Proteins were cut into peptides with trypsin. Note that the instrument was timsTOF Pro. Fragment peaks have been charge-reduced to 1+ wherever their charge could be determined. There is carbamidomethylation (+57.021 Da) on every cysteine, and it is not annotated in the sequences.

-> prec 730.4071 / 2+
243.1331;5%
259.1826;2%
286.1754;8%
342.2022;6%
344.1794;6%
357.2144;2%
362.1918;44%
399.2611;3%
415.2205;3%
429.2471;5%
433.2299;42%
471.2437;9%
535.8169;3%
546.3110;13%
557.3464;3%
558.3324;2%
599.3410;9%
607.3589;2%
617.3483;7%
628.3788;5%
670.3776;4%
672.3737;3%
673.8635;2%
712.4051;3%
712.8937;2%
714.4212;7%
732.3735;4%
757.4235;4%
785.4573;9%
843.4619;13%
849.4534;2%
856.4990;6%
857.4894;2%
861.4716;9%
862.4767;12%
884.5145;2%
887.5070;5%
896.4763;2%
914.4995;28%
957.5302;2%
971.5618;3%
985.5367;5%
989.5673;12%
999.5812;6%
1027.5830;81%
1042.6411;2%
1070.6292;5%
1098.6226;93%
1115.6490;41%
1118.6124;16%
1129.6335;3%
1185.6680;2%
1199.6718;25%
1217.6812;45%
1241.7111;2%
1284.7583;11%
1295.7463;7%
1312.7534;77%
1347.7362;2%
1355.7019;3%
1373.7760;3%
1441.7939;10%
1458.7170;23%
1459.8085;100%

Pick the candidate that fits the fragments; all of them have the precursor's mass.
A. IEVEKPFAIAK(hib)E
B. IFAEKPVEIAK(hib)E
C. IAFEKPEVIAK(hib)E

A, peptide IEVEKPFAIAK(hib)E. Matching the b and y ions to the spectrum gives 18 for A, 11 for B and 9 for C.

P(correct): 0.90
Peak assignments:
m/z 243.1331: b2
m/z 286.1754: int(AK(hib))
m/z 342.2022: b3
m/z 344.1794: y2-H2O
m/z 357.2144: int(VEK)
m/z 362.1918: y2
m/z 399.2611: int(IAK(hib))
m/z 415.2205: y3-H2O
m/z 429.2471: int(PFAI)
m/z 433.2299: y3
m/z 471.2437: b4
m/z 546.3110: y4
m/z 599.3410: b5
m/z 617.3483: y5
m/z 673.8635: y11^2
m/z 714.4212: int(PFAIAK(hib))
m/z 843.4619: b7
m/z 861.4716: y7
m/z 914.4995: b8
m/z 971.5618: y8-H2O
m/z 989.5673: y8
m/z 999.5812: a9
m/z 1027.5830: b9
m/z 1070.6292: a10
m/z 1098.6226: b10
m/z 1118.6124: y9
m/z 1199.6718: y10-H2O
m/z 1217.6812: y10
m/z 1284.7583: a11
m/z 1312.7534: b11
m/z 1459.8085: parent